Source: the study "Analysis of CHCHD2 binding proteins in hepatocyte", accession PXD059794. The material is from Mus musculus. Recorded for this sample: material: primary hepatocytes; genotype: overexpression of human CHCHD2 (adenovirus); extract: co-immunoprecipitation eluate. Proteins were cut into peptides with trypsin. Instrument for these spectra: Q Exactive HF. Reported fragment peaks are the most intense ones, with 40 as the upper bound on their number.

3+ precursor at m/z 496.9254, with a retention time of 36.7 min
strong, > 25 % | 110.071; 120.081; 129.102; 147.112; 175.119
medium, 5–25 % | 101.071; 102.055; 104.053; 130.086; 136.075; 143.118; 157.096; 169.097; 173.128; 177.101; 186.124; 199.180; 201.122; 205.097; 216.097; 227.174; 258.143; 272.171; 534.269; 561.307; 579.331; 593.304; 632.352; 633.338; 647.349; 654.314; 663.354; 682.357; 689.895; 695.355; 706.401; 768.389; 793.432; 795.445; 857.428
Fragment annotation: [(104.053, "imm(M)"), (110.071, "imm(H)"), (120.081, "imm(F)"), (129.102, "a2"), (157.096, "b2"), (173.128, "int(IS-28)"), (175.119, "y1"), (177.101, "int(GF-28)"), (201.122, "int(IS)"), (205.097, "int(GF)"), (216.097, "int(TN)"), (272.171, "y2"), (534.269, "y9-17^2"), (561.307, "y10-64^2"), (593.304, "y10^2"), (633.338, "y5"), (663.354, "y12-64^2"), (695.355, "y12^2"), (706.401, "y6-64"), (793.432, "y7-64"), (857.428, "y7")]
Sequences that fit:
1) VGFTNISHM(ox)LTPR | confident, 99%
Modified residues: oxidation on M9
Molecular formula: C65H105N19O19S
Mass error: -0.7 ppm
Intensity explained: 62%
Bonds covered: 7 of 12
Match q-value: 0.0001
Protein match: Dimethylglycine dehydrogenase, mitochondrial (Dmgdh, Q9DBT9)
Neutral mass: 1487.754 Da
Stretches of unproven order: T4-I6, S7-H8, M9-T11